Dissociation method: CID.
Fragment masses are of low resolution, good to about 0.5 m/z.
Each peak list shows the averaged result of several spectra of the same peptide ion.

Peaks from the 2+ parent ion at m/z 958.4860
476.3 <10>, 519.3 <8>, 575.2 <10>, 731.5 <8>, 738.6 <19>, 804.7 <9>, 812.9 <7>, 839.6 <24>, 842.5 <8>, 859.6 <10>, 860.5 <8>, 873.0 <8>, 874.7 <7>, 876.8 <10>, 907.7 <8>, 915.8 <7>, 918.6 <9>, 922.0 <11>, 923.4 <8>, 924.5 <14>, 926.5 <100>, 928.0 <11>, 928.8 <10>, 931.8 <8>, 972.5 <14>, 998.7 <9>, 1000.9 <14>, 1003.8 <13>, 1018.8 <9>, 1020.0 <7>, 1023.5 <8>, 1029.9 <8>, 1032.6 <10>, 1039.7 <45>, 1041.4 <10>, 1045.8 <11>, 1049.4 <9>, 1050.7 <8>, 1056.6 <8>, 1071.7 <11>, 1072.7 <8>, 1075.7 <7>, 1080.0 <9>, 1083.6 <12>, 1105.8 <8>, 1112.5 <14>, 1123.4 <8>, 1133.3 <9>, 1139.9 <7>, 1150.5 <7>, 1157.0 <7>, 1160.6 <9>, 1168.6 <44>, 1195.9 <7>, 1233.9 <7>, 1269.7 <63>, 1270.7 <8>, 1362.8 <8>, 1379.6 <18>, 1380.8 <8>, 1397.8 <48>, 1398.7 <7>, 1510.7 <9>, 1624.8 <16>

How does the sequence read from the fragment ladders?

Charge 2+ and m/z 958.4860 put the neutral mass of the precursor at 1914.957 Da.

y ladder, read from the C-terminal end, beginning with water plus a proton (19.018):
y? 476.3: +457.3 = a gap that this step does not resolve
y? 575.2: +98.9 = V
y? 738.6: +163.4 = Y
y? 839.6: +101.0 = T
y? 926.5: +86.9 = S
y? 1039.7: +113.2 = L/I
y? 1168.6: +128.9 = E
y? 1269.7: +101.1 = T
y? 1397.8: +128.1 = K/Q
y? 1510.7: +112.9 = L/I
y? 1624.8: +114.1 = N
The gap from the last y ion to the whole peptide (MH+) is 291.2, which corresponds to a gap that may be K/Q + Y (this step gives no order)

Sequence with mass gaps: [291.2]NL(K/Q)TELSTYV[457.3]. Read L as L or I.

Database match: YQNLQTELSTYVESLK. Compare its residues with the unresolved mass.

- YQ: calculated 291.122, observed 291.2
- ESLK: calculated 457.254, observed 457.3
Calculated mass 1914.957 Da; observed 1914.957 Da.

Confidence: secure, 99%
Peak identities: [(476.3, "y4"), (519.3, "b4"), (575.2, "y5"), (731.5, "b6-NH3"), (738.6, "y6"), (812.9, "y14²⁺"), (839.6, "y7"), (859.6, "b7-H2O"), (926.5, "y8"), (972.5, "b8-H2O"), (1039.7, "y9"), (1160.6, "b10-H2O"), (1168.6, "y10"), (1269.7, "y11"), (1270.7, "y11 13C"), (1397.8, "y12"), (1398.7, "y12 13C"), (1510.7, "y13"), (1624.8, "y14")]